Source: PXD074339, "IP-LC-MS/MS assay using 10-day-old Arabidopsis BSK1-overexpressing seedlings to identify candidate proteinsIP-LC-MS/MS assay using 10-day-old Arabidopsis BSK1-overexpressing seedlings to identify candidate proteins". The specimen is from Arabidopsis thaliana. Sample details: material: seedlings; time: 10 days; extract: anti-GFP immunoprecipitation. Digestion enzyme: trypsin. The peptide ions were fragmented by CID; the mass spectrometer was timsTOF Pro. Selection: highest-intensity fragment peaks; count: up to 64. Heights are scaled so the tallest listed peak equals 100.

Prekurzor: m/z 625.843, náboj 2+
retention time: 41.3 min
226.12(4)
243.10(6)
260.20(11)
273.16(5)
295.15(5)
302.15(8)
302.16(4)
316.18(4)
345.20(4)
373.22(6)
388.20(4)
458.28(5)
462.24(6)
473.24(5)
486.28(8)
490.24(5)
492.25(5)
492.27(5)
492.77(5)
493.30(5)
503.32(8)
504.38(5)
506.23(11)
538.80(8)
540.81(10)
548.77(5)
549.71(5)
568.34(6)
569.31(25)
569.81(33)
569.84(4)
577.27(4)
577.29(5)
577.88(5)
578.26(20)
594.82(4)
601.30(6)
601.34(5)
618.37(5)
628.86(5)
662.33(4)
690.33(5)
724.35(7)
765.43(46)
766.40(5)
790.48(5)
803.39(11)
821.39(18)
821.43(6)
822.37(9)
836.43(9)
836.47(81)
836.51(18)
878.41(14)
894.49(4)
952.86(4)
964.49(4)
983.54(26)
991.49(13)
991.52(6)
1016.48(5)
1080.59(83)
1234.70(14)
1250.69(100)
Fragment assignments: y2 at 260.20, int GPF at 302.15, a5 at 458.28, int AFDK at 462.24, b5 at 486.28, y8^2 at 492.27, y8^2 13C at 492.77, y4 at 503.32, int FDKD at 506.23, y10^2 at 569.31, y10^2 13C at 569.81, int PFAFD at 578.26, y6 at 765.43, y7 at 836.47, y8 at 983.54, b9 at 991.49, y9 at 1080.59, precursor at 1250.69
Ranking:
1. LGPFAFDKDIK (prob. 99%)
Formula: C60H91N13O16 | Monoisotopic mass: 1249.6707 Da | Residues whose order the peaks leave open: F6-D7, K8-D9, I10-K11